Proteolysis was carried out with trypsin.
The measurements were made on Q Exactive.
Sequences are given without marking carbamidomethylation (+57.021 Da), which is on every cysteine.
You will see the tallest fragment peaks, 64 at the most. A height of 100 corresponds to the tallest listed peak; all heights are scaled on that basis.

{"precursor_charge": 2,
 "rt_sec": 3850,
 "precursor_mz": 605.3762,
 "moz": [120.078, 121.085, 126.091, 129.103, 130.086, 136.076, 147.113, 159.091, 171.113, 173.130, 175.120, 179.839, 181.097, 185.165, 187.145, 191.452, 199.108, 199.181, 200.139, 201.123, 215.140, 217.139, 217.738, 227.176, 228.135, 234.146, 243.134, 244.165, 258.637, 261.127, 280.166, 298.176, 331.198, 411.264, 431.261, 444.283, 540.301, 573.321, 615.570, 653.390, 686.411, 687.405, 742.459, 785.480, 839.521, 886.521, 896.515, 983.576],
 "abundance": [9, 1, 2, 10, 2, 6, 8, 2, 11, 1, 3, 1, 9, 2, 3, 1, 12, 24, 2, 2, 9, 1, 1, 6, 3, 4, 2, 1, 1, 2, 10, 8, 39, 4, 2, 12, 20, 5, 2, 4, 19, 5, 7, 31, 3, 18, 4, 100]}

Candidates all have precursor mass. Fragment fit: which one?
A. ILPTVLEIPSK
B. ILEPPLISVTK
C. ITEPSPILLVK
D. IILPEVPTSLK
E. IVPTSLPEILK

A

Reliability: 0.99
Explained peaks: 129.103 -> y1-H2O | 130.086 -> y1-NH3 | 147.113 -> y1 | 171.113 -> int. PT-CO | 173.130 -> int. TV-CO | 181.097 -> int. PT-H2O | 199.108 -> int. PT | 199.181 -> a2 | 201.123 -> int. TV | 215.140 -> int. LE-CO | 227.176 -> b2 | 234.146 -> y2 | 243.134 -> int. LE | 280.166 -> int. PTV-H2O | 298.176 -> int. PTV | 331.198 -> y3 | 411.264 -> int. LPTV | 444.283 -> y4 | 540.301 -> int. PTVLE | 573.321 -> y5 | 653.390 -> int. PTVLEI | 686.411 -> y6 | 785.480 -> y7 | 886.521 -> y8 | 983.576 -> y9